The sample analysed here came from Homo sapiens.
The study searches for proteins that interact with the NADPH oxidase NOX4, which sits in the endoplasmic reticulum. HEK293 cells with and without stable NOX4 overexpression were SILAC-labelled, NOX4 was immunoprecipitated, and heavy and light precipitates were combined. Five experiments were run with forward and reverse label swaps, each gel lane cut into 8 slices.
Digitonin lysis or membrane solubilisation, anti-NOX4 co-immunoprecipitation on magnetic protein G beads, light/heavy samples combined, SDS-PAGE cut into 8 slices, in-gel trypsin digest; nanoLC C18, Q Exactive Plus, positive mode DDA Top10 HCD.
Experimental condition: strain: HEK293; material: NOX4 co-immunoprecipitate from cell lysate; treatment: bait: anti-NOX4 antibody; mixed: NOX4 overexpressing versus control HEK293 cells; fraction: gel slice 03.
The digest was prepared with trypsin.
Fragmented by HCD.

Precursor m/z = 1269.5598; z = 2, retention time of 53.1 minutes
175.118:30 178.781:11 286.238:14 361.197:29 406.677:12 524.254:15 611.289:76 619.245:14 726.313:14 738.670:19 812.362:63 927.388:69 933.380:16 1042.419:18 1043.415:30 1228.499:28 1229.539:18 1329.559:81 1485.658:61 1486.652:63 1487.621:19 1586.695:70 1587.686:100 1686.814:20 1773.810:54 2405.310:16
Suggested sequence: YGSGSGQQSVTGVTSVDDSNSYWR with an M+1 precursor
Certainty: very likely, 90%
Elemental formula: C106H157N31O42
Calculated mass: 2536.1102 Da
Intensity explained: 78%
Precursor neutral mass: 2537.105 Da (M+1 peak)
Stretches of unproven order: Y1-V10, G12-V13, S15-V16, S19-N20
Assignments: 175.118 (y1+); 361.197 (y2+); 524.254 (y3+); 611.289 (y4+); 812.362 (y6+); 927.388 (y7+); 1042.419 (y8+); 1228.499 (y10+); 1329.559 (y11+); 1485.658 (y13+); 1586.695 (y14+); 619.245 (b7-H2O+); 1043.415 (y8+ M+1); 1486.652 (y13+ M+1); 1587.686 (y14+ M+1)